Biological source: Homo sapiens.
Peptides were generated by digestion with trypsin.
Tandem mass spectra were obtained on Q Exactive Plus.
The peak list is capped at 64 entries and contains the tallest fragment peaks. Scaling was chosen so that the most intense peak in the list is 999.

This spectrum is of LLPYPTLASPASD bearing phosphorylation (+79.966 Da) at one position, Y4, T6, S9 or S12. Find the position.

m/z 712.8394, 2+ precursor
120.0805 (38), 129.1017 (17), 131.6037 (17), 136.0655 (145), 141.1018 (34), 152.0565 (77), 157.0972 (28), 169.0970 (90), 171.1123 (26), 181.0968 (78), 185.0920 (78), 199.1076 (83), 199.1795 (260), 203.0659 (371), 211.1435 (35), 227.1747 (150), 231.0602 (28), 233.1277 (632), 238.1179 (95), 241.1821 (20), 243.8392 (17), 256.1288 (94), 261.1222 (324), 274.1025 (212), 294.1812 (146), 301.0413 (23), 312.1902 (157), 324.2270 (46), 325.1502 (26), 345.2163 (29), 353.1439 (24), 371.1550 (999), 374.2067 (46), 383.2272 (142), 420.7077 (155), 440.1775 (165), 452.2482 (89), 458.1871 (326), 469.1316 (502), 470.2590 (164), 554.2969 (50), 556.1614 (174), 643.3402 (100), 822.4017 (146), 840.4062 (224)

The peptide is LLPYPTLASPAS[Phospho]D; the site is S12. Placement on S12 fits y2 at 301.0413 and y4 at 469.1316; placement on S9 does not. S12 fits y2 at 301.0413, y4 at 469.1316 and y5 at 556.1614; the alternative, T6, fails to. Modification at S12 explains y2 at 301.0413, y4 at 469.1316 and y5 at 556.1614; modification at Y4 does not.

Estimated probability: 0.99
Peak labels:
141.1018,int PA-CO
157.0972,int SP-CO
169.0970,int PA
171.1123,int PT-CO
181.0968,int PT-H2O
185.0920,int SP
199.1076,int PT
199.1795,a2
203.0659,y2-H3PO4
211.1435,int LP
227.1747,b2
233.1277,int PY-CO
238.1179,int ASP-H2O
256.1288,int ASP
261.1222,int PY
274.1025,y3-H3PO4
294.1812,int PTL-H2O
301.0413,y2
312.1902,int PTL
324.2270,b3
371.1550,y4-H3PO4
374.2067,int LPY
383.2272,int PTLA
458.1871,y5-H3PO4
469.1316,y4
470.2590,int PTLAS
556.1614,y5
643.3402,int PYPTLA
840.4062,y9-H3PO4